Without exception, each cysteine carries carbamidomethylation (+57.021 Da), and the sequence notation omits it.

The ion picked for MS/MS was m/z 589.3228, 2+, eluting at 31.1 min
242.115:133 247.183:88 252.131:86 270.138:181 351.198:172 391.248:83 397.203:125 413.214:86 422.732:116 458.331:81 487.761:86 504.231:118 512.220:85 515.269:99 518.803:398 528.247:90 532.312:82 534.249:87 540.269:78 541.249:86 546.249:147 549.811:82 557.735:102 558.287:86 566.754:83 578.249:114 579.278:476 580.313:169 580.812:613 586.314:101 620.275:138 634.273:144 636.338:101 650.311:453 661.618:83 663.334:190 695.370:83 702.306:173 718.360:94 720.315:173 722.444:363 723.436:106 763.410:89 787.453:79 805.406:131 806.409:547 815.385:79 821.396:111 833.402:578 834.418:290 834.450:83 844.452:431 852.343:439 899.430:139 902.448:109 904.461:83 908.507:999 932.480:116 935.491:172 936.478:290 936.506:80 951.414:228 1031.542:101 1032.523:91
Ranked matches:
1) (+26.02)-DKGEYTLVVK, 0.65
2) something else, 0.35
Fragment ions:
| m/z | ion |
|---|---|
| 252.131 | b2-H2O |
| 458.331 | y4 |
| 518.803 | y9²⁺ |
| 580.313 | p-H2O²⁺ |
| 580.812 | p-NH3²⁺ |
| 702.306 | b6-H2O |
| 720.315 | b6 |
| 722.444 | y6 |
| 805.406 | a7 |
| 815.385 | b7-H2O |
| 833.402 | b7 |
| 834.450 | y7-NH3 |
| 908.507 | y8 |
| 932.480 | b8 |
| 1031.542 | b9 |

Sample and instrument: The sample was obtained from Homo sapiens. Tissue ground under liquid nitrogen, lysed, TCA precipitated, trypsin digested; phosphopeptides enriched by IMAC; nanoElute reversed-phase gradient, timsTOF Pro in PASEF mode. Proteins were subjected to digestion with trypsin.